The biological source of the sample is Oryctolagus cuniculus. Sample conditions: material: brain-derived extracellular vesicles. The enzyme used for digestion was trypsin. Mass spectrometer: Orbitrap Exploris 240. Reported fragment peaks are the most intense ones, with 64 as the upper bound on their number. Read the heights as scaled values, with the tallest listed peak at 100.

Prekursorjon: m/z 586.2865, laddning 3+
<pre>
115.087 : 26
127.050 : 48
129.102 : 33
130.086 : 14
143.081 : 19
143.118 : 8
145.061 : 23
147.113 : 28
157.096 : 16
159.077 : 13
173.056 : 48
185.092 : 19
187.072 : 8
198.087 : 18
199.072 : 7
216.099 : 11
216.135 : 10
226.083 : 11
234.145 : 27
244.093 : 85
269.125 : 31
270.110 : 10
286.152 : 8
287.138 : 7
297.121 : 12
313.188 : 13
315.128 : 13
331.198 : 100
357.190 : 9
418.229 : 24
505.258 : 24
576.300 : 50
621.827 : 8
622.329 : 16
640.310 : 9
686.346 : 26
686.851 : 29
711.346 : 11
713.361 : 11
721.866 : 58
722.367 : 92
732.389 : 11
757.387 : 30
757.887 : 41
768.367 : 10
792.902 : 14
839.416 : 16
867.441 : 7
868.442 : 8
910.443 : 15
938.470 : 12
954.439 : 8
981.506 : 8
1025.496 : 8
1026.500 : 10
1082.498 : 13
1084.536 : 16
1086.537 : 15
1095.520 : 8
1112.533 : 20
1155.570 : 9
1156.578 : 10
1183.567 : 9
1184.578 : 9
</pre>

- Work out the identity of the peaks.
  y1 147.113; y2 234.145; y3 331.198; y4 418.229; y5 505.258; y6 576.300; y8 732.389; y12 1086.537; y13(2+) 621.827; y14(2+) 686.346; y15(2+) 721.866; y16(2+) 757.387; y17(2+) 792.902; b2 173.056; b3 244.093; b4 315.128; b8 768.367; y1-18 129.102; y1-17 130.086; y2-18 216.135; y3-18 313.188; y3-18(2+) 157.096; b3-18 226.083; b4-18 297.121; a2 145.061; a3 216.099; a4 287.138; internal AA-28 115.087; internal AA 143.081; internal AS 159.077; internal SP 185.092; internal DA 187.072; internal ER 286.152; internal AER 357.190; y14(2+) isotope 686.851; y15(2+) isotope 722.367; y16(2+) isotope 757.887

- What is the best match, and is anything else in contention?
  GDAAAERPGEAGVASSPSK (99%)

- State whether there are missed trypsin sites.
  There are none.

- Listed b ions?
  b2, b3, b4 and b8.

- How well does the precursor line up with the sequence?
  Error -0.6 ppm vs. calculated m/z 586.2869.

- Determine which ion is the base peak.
  Ion y3 is the peak at m/z 331.198: the last 3 residues (PSK), charge 1+.